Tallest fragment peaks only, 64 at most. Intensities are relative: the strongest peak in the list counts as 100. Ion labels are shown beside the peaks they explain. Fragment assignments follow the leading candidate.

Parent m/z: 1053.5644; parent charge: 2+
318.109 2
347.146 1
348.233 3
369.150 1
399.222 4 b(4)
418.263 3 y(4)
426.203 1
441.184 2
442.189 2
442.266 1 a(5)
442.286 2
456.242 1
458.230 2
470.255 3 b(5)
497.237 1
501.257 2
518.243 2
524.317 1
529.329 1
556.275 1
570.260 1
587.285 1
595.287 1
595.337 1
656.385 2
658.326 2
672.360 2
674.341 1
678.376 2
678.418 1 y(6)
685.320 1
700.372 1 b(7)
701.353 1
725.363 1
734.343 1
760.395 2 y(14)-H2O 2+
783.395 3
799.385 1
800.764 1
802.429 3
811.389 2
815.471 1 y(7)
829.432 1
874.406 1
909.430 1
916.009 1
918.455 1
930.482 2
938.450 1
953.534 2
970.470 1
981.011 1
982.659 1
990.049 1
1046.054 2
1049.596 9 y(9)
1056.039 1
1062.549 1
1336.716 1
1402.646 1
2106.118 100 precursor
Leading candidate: IAVDAVMAASQPHHFLAVTK
P(correct): 90%
Molecular formula: C95H152N26O26S; Mass error: +2.4 ppm; Share of listed intensity explained: 62%; Bond coverage: 7 of 19; Source protein: Phospho-2-dehydro-3-deoxyheptonate aldolase (CCNA_01463, A0A0H3C6M7); Location: 206-225; Organism: Caulobacter vibrioides

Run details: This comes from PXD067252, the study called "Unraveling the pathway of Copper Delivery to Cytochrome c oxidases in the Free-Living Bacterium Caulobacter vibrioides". Species: Caulobacter vibrioides NA1000. Sample details: strain: NA1000; material: whole cells. Protease used: trypsin. The mass spectrometer was timsTOF Pro.